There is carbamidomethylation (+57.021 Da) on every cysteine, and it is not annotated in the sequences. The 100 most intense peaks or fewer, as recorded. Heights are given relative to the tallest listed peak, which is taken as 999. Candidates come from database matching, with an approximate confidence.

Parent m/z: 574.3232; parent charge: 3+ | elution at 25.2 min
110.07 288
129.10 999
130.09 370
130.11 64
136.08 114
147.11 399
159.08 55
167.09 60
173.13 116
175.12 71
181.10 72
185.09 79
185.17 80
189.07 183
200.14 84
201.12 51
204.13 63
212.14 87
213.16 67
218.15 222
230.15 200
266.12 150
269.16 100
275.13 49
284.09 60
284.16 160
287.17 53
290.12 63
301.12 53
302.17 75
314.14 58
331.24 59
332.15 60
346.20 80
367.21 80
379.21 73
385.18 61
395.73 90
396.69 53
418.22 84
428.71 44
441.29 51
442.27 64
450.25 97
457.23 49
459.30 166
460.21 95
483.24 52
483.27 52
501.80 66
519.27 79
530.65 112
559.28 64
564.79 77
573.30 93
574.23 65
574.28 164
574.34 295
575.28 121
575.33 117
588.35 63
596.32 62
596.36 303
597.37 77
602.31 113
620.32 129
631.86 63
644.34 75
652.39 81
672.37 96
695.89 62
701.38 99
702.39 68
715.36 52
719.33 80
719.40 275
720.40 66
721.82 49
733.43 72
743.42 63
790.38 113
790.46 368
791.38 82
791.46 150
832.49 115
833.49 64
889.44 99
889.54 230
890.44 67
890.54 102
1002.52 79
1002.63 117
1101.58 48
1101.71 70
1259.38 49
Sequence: MGTKTTVIVGHHQLAK 99%
Monoisotopic mass: 1719.9454 Da; Backbone bonds with an ion: 14 of 15; Source protein: Steroid 17-alpha-hydroxylase/17,20 lyase (CYP17A1, P05093); Location: 68-83
Fragment matches: imm H 110.07, y1-H2O 129.10, y1-NH3 130.09, y1-H2O isotope 130.11, y1 147.11, b2 189.07, y2-H2O 200.14, y2-NH3 201.12, y2 218.15, y4++ 230.15, internal-GTK-H2O 269.16, internal-TTV-H2O 284.16, internal-GTK 287.17, b3 290.12, internal-TTV 302.17, y3 331.24, internal-GHH 332.15, y6++ 367.21, internal-HQL 379.21, y7++ 395.73, b4 418.22, y4-H2O 441.29, y4-NH3 442.27, internal-HQLA 450.25, y4 459.30, internal-GHHQ 460.21, y9++ 501.80, b5 519.27, y15+++ 530.65, y5 596.36, y5 isotope 597.37, b6-H2O 602.31, b6 620.32, y12++ 652.39, b13++ 695.89, b7-H2O 701.38, b7-H2O isotope 702.39, b14-H2O++ 743.42

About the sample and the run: Sample organism: Homo sapiens. Experimental condition: clinical group: histologically normal; time: adult; material: adrenal gland; extract: SDS-PAGE gel protein fractionation; method: gel fractionation, LTQ Orbitrap Elite; fraction: 14. The proteins had been digested by trypsin. Precursor fragmentation: HCD.